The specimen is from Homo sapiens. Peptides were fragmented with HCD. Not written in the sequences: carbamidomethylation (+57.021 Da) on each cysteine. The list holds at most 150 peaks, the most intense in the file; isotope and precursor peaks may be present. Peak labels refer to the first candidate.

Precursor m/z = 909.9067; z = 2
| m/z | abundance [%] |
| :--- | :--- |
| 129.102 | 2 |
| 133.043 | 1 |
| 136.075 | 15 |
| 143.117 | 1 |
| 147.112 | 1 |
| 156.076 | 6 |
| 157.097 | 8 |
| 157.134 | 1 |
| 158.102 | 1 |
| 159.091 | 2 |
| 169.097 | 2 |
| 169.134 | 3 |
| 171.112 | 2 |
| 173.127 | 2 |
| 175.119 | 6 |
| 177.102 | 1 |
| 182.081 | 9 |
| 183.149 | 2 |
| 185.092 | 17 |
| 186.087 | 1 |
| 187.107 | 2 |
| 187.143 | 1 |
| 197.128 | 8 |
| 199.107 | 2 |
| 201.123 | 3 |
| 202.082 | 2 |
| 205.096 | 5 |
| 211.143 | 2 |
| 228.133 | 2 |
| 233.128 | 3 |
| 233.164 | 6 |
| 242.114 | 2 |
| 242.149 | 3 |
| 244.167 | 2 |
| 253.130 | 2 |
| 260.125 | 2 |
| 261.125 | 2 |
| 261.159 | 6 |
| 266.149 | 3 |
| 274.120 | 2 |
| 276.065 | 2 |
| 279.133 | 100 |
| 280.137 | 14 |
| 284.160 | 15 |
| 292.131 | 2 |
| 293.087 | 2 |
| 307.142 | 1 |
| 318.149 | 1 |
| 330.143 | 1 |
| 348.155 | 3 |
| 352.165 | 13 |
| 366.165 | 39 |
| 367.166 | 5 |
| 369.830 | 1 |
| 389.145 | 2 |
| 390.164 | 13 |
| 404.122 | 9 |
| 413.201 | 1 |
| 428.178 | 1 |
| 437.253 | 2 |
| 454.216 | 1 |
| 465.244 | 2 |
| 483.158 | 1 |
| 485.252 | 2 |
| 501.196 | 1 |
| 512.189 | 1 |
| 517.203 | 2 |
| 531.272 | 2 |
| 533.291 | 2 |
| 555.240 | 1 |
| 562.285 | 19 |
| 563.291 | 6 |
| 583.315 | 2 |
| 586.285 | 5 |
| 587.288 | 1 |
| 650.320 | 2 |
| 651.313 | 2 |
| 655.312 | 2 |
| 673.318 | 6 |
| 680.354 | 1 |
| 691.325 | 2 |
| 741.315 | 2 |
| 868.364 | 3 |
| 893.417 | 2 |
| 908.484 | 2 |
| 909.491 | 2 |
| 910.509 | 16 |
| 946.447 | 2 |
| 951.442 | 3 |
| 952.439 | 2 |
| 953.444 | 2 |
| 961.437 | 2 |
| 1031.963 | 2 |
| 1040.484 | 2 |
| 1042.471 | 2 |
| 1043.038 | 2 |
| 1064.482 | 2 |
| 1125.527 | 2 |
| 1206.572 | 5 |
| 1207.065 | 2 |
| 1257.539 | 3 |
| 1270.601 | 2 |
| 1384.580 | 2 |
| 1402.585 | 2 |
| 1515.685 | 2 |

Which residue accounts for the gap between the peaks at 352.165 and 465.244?
A residue mass of 113.084, that of leucine or isoleucine (L/I), matches the observed gap of 113.079.

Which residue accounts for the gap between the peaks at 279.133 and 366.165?
The step is 87.032; serine (S) has residue mass 87.032 and matches it.

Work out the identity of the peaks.
  133.04 Imm-C(cam)
  136.08 Imm-Y
  157.10 int. SP-CO
  158.10 int. SP-CO iso1
  169.10 int. VS-H2O
  169.13 int. PV-CO
  177.10 a2+
  182.08 y1+
  185.09 int. SP
  187.11 int. VS
  197.13 int. PV
  205.10 b2+
  233.16 int. FI-CO
  261.13 y2-H2O+
  261.16 int. FI
  266.15 int. PVS-H2O
  274.12 int. IC
  276.07 int. CD
  279.13 y2+
  280.14 y2+ iso1
  284.16 int. PVS
  348.16 y3-H2O+
  352.17 b3+
  366.17 y3+
  367.17 y3+ iso1
  389.15 int. ICD
  390.16 int. PYE
  404.12 int. CDQ
  413.20 int. EPVS
  437.25 a4+
  465.24 b4+
  517.20 int. ICDQ
  562.29 y5+
  563.29 y5+ iso1
  586.29 int. PYEPV
  587.29 int. PYEPV iso1
  673.32 y6-H2O+
  691.33 y6+
  868.36 b7+
  951.44 y8+
  952.44 y8+ iso1
  953.44 y8+ iso2

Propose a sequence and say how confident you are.
#1 GFFICDQPYEPVSPY, 0.99